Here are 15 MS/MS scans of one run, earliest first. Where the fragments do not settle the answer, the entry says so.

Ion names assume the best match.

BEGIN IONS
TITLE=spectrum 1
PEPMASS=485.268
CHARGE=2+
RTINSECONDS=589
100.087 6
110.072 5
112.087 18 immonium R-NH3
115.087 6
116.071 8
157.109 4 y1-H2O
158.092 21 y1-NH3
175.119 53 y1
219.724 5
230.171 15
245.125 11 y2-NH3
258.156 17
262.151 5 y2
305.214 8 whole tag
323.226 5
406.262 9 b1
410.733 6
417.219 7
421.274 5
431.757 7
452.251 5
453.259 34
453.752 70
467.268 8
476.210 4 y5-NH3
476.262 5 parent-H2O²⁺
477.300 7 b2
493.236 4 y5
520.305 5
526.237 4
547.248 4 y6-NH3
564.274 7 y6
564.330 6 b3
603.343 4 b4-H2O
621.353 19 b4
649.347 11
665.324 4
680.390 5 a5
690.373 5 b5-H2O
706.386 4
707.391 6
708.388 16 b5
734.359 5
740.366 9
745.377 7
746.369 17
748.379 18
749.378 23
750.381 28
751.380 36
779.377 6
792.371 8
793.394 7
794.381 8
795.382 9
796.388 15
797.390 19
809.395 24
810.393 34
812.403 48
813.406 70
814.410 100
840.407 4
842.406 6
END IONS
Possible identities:
  [+304.2071]-TASGSSR [85%]
Bonds covered: 6 of 6
Neutral mass: 968.521 Da

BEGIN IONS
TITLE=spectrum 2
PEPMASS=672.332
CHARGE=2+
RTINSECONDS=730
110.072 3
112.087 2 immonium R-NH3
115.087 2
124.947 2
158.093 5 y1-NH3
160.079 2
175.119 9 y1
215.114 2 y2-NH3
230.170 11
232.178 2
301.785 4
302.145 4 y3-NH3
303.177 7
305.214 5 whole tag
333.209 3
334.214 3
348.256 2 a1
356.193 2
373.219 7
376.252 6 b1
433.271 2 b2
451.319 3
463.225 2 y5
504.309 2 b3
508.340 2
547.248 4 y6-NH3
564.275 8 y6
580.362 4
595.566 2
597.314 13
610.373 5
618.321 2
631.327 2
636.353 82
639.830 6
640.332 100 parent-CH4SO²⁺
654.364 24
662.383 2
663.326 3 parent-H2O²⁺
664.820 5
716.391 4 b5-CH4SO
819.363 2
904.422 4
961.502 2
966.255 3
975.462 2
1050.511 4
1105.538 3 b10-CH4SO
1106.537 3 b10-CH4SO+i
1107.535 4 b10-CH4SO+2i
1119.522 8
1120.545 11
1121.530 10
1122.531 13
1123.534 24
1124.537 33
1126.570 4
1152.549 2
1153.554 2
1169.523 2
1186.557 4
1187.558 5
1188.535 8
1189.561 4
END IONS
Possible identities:
  [+304.2071]-AGAM[+15.9949]ETGSSGR [90%]
Bonds covered: 6 of 10
Neutral mass: 1342.649 Da

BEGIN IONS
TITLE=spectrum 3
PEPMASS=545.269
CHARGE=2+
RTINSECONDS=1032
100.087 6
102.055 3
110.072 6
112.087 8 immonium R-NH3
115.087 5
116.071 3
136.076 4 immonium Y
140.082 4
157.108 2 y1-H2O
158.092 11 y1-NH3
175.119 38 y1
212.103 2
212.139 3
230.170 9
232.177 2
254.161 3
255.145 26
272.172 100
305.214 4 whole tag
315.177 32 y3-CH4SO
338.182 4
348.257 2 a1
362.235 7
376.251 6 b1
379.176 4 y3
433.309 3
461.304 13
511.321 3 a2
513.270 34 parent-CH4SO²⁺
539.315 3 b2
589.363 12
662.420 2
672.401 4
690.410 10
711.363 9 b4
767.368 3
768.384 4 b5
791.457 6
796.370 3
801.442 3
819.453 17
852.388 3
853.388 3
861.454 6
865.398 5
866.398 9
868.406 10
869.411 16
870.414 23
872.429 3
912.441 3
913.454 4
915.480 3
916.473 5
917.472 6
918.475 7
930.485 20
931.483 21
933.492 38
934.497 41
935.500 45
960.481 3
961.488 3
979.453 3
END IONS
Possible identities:
  [+304.2071]-AYGDGM[+15.9949]R [65%]
Neutral mass: 1088.523 Da

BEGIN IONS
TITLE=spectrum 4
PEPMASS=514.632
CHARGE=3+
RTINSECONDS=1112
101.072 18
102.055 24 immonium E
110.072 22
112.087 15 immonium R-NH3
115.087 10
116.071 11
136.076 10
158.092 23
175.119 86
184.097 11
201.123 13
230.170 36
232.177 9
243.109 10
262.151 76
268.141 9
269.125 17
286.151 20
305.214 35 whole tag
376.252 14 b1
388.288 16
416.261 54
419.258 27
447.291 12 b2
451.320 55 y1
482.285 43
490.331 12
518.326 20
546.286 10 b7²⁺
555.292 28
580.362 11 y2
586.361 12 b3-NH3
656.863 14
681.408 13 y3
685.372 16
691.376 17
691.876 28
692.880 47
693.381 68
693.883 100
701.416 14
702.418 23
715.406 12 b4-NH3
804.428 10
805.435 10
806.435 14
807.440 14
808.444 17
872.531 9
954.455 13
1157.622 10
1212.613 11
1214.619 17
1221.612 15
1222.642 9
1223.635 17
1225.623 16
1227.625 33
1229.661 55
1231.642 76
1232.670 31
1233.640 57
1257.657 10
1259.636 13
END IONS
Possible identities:
  [+304.2071]-AAREETEK[+304.2071] [80%]
Neutral mass: 1540.874 Da

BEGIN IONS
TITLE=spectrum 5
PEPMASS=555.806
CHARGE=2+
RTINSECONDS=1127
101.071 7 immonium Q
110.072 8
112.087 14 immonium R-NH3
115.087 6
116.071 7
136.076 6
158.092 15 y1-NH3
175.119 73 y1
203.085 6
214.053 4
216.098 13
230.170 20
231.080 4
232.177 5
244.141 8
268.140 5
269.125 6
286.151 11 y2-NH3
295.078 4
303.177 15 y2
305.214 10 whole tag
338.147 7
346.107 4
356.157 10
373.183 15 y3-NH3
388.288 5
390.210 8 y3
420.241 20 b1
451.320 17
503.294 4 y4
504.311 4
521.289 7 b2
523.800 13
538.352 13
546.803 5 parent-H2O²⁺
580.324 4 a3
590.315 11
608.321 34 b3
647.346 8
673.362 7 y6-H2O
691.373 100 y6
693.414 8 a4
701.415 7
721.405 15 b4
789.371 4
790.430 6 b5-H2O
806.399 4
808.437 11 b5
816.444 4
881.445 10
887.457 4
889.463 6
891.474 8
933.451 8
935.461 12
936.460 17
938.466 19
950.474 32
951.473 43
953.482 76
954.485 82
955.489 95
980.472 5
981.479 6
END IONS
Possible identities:
  [+304.2071]-DTSISQR [90%]
Bonds covered: 6 of 6
Neutral mass: 1109.597 Da

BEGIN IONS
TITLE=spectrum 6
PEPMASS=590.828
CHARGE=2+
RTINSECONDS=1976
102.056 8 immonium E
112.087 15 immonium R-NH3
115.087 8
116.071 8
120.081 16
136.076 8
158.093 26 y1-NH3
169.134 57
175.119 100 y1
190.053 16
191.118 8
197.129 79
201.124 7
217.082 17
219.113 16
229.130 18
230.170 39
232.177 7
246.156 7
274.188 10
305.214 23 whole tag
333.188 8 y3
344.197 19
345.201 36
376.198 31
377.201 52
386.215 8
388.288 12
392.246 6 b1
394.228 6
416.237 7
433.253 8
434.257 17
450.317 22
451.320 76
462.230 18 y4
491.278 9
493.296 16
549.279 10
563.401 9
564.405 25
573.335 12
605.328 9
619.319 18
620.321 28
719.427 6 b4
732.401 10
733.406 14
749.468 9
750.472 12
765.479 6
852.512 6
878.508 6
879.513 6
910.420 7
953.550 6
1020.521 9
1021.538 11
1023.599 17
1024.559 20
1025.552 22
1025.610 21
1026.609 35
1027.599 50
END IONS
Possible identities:
  [+304.2071]-SVIDEASR [50%]
Neutral mass: 1179.641 Da

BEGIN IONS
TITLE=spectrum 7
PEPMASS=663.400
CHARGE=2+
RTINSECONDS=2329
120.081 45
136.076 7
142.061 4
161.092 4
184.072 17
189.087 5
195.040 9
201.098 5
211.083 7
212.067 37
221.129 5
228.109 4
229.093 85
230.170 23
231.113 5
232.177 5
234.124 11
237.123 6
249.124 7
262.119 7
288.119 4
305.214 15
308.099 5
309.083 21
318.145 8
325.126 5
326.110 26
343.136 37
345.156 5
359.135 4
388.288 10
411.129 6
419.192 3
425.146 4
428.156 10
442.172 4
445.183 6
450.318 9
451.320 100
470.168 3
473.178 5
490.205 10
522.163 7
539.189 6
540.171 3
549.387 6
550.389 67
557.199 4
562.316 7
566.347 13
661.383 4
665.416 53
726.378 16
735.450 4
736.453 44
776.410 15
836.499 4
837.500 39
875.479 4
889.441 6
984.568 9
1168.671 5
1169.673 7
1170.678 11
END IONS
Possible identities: unidentified
Neutral mass: 1324.785 Da

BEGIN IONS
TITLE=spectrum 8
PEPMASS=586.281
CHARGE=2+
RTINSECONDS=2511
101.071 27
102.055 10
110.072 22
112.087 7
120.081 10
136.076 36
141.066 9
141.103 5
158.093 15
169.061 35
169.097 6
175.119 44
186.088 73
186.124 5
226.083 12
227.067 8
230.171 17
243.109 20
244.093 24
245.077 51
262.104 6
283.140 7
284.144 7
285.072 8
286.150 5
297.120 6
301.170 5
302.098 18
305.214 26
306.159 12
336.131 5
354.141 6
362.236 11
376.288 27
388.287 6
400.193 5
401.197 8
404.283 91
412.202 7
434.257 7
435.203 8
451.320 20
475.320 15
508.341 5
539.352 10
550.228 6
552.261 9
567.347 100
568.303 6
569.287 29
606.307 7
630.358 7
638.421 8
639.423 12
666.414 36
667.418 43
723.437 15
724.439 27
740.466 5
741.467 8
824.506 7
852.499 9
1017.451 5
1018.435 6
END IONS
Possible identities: not identified
Neutral mass: 1170.547 Da

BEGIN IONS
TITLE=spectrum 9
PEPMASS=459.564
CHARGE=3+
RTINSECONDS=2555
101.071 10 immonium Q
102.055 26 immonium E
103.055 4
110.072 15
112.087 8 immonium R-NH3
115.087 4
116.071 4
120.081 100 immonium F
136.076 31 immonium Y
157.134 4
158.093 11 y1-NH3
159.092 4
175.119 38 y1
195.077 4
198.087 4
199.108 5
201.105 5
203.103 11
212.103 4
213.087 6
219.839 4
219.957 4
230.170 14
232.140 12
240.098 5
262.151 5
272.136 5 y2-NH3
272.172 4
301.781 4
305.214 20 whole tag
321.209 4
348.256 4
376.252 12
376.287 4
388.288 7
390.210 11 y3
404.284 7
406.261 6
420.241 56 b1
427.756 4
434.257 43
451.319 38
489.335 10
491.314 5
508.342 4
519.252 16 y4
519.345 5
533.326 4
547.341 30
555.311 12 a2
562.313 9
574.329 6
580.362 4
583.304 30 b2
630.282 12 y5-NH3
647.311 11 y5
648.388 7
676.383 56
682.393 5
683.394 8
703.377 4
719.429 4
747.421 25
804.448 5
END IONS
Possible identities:
  [+304.2071]-DYFQETNR [90%]
Bonds covered: 6 of 7
Protein: Radical SAM superfamily protein (At2g39670, F4IVY6)
Neutral mass: 1375.670 Da

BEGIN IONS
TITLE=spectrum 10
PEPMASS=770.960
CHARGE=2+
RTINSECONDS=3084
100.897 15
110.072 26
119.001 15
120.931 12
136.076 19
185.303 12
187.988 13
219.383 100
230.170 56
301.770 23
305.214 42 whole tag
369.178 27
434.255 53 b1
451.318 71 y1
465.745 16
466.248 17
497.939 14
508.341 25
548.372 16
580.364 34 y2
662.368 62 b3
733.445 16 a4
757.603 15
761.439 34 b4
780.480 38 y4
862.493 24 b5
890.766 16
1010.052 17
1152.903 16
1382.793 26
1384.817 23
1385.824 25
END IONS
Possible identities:
  [+304.2071]-EVEVTVEK[+304.2071] [90%]
Bonds covered: 6 of 7
Neutral mass: 1539.905 Da

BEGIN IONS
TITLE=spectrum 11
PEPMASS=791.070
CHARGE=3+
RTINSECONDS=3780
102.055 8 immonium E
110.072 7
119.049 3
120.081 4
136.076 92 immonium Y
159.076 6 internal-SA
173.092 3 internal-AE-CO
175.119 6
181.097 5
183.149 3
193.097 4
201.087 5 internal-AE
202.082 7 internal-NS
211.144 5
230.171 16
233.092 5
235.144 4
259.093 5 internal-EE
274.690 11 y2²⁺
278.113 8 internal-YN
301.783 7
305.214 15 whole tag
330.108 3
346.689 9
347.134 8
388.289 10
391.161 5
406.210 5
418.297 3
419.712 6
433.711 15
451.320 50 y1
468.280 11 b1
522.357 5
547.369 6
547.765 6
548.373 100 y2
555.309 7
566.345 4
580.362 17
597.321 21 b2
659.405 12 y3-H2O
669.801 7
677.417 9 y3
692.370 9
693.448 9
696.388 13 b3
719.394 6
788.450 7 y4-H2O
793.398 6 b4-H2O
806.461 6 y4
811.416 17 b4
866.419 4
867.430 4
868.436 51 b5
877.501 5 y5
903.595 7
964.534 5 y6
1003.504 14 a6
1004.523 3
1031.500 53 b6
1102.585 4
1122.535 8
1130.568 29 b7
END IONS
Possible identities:
  [+304.2071]-YEVDGYVYNSAEEPK[+304.2071] [95%]
Bonds covered: 13 of 14
Neutral mass: 2370.188 Da

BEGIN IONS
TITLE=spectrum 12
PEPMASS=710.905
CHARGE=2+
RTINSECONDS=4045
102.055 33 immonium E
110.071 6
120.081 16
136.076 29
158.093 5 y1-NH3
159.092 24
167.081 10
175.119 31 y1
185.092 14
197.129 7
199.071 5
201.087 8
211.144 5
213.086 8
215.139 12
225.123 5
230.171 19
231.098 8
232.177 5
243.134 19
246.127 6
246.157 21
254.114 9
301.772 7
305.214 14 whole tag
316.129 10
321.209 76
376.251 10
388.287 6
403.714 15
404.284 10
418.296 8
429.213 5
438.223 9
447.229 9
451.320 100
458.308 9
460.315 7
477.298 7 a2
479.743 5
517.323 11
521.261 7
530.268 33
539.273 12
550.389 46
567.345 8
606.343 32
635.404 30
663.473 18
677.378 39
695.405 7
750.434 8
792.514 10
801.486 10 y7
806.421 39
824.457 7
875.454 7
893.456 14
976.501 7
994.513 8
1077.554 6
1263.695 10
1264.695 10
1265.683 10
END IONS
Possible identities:
  [+304.2071]-EADALEISLR [30%]
Neutral mass: 1419.795 Da

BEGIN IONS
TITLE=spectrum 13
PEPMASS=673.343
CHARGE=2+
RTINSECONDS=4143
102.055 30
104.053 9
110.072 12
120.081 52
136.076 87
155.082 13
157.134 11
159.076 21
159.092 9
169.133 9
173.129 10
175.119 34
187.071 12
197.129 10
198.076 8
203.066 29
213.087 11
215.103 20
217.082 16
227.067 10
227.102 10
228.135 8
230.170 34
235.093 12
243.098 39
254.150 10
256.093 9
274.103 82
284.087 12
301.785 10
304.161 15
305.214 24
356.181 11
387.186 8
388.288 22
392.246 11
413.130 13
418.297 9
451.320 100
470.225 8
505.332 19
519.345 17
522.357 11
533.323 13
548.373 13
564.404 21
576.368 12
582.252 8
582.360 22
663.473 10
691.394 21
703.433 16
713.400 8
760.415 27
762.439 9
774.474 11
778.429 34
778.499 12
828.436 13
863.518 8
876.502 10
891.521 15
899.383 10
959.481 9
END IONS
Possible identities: no peptide assigned
Neutral mass: 1344.671 Da

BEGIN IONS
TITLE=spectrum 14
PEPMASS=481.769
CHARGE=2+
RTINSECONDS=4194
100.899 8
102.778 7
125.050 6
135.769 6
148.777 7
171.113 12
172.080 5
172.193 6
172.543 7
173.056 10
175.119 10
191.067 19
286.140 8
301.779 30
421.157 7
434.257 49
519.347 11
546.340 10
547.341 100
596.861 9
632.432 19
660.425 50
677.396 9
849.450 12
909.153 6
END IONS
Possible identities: not identified
Neutral mass: 961.523 Da

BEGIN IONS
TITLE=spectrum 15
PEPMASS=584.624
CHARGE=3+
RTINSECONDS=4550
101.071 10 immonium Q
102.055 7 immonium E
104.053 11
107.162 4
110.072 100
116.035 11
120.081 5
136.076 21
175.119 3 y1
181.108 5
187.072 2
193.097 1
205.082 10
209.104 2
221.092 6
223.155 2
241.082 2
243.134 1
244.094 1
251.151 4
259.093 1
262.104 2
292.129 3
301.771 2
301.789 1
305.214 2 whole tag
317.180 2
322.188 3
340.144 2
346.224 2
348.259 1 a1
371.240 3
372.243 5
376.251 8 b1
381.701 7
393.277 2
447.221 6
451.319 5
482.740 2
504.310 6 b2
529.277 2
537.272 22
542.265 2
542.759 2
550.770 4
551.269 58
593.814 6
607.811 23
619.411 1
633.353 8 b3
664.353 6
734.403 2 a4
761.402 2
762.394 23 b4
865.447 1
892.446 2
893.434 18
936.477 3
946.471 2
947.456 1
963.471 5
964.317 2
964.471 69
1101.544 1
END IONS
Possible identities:
  [+304.2071]-AQEEEWESRQR [60%]
Neutral mass: 1750.850 Da

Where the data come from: The sample originates from Arabidopsis thaliana. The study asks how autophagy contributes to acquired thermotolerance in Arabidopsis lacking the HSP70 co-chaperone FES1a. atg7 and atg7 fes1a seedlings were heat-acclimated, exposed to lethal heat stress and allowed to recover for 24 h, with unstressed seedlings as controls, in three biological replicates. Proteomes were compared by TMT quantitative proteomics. Experimental condition: material: seedlings; medium: MS solid medium. The proteins had been digested by trypsin. Instrument: Q Exactive HF, HCD.